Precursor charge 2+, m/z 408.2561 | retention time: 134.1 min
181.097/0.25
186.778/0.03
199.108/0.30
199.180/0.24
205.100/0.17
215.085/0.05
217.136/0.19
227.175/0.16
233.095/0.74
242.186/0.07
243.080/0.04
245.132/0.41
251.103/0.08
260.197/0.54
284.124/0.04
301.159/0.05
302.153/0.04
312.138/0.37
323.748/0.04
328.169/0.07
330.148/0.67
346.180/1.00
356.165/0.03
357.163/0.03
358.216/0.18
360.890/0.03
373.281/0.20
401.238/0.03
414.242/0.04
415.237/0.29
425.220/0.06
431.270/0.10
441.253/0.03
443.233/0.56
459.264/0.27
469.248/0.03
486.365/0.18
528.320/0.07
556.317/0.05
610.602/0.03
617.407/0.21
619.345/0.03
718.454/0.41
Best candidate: PTMLIIK (confidence 99%)
Molecular formula: C38H70N8O9S
Precursor error: -1.2 ppm
Share of listed intensity explained: 92%
Cleavages seen: 5 of 6
Protein match: Thioredoxin 2 (trx2, Q8KE49)
Annotation: 181.097: b_2-H2O; 199.108: b_2; 199.180: internal LI-CO; 205.100: internal TM-CO; 215.085: internal TM-H2O; 217.136: internal ML-CO; 227.175: internal LI; 233.095: internal TM; 242.186: y_2-H2O; 245.132: internal ML; 260.197: y_2; 302.153: a_3; 312.138: b_3-H2O; 328.169: internal TML-H2O; 330.148: b_3; 346.180: internal TML; 358.216: internal MLI; 373.281: y_3; 415.237: a_4; 425.220: b_4-H2O; 443.233: b_4; 459.264: internal TMLI; 486.365: y_4; 528.320: a_5; 556.317: b_5; 617.407: y_5; 718.454: y_6

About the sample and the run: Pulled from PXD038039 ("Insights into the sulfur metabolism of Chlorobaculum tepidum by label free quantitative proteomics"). The analysed material came from Chlorobaculum tepidum TLS. The sample: material: whole cell lysate; time: 40 hours post incubation. The digestion used trypsin. Fragmentation technique: HCD.